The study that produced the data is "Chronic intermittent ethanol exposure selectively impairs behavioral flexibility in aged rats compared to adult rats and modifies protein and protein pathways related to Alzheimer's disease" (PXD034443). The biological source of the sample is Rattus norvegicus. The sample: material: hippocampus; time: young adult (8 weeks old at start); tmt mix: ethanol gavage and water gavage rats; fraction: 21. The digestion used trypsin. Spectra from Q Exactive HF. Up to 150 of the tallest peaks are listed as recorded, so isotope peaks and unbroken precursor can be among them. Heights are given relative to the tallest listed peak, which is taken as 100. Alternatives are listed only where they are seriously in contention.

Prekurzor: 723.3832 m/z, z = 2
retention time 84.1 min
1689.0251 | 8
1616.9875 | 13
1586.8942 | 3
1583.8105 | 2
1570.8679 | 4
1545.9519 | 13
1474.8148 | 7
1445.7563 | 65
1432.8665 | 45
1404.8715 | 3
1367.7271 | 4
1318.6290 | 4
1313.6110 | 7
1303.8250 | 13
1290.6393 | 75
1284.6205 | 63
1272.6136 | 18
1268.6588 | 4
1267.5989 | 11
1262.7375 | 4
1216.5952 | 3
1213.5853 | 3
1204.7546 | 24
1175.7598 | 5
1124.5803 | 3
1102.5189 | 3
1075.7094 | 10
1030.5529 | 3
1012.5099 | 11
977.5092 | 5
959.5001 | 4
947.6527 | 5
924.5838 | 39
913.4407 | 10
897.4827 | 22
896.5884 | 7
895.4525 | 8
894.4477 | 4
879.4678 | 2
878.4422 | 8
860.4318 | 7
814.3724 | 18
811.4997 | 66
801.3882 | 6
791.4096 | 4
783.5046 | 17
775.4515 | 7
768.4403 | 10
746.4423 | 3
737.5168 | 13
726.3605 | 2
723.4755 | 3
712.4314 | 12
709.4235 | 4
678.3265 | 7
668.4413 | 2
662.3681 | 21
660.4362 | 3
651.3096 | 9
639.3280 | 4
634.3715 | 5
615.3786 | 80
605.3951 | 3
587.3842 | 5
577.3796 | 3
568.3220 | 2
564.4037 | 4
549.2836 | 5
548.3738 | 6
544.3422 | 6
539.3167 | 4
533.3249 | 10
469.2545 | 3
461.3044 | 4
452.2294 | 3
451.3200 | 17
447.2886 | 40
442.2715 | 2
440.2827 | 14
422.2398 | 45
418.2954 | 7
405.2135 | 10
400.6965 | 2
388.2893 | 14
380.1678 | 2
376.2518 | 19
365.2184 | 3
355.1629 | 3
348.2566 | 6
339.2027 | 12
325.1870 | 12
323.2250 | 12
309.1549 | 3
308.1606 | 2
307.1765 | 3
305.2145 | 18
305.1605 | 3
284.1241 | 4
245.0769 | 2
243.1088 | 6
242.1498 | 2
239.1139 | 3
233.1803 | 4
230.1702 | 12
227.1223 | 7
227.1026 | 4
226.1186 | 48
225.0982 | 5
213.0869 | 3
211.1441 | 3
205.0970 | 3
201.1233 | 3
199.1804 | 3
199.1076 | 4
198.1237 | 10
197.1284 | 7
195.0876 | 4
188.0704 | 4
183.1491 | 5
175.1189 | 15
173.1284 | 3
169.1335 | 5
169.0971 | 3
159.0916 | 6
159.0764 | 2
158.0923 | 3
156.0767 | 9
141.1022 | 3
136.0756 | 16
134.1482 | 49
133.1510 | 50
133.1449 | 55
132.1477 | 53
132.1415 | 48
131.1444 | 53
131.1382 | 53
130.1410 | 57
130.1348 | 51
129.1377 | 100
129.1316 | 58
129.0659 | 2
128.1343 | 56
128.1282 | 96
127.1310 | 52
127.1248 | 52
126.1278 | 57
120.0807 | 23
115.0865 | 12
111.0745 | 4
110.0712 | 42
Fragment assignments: imm F 120.0807; reporter 126.1278; reporter 127.1248; reporter 127.1310; reporter 128.1282; reporter 128.1343; reporter 129.1316; reporter 129.1377; reporter 130.1348; reporter 130.1410; reporter 131.1382; reporter 131.1444; reporter 132.1415; reporter 132.1477; reporter 133.1449; reporter 133.1510; reporter 134.1482; y1-NH3+ 158.0923; y1+ 175.1189; y2-NH3+ 305.1605; intact tag 305.2145; y3-NH3+ 452.2294; y3+ 469.2545; b2+ 549.2836; y4+ 568.3220; b3+ 678.3265; y6+ 768.4403; b4+ 791.4096; b5-H2O+ 860.4318; b5+ 878.4422; y7-H2O+ 879.4678; y7+ 897.4827; b6-H2O+ 959.5001; b6+ 977.5092; y8+ 1012.5099; b7+ 1124.5803; precursor+ 1445.7563
Leading candidate: [+304.2071]-EDELSVFFR, 90%
Modifications: a TMTpro tag on the N-terminus | Calculated monoisotopic mass: 1444.7523 Da | Mass error: -0.3 ppm | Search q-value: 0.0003 | Protein: Ubiquitin carboxyl-terminal hydrolase MINDY-1 (Mindy1, Q5BJQ2) | Organism: Rattus norvegicus | Precursor neutral mass: 1444.752 Da | Order not shown by the fragments: none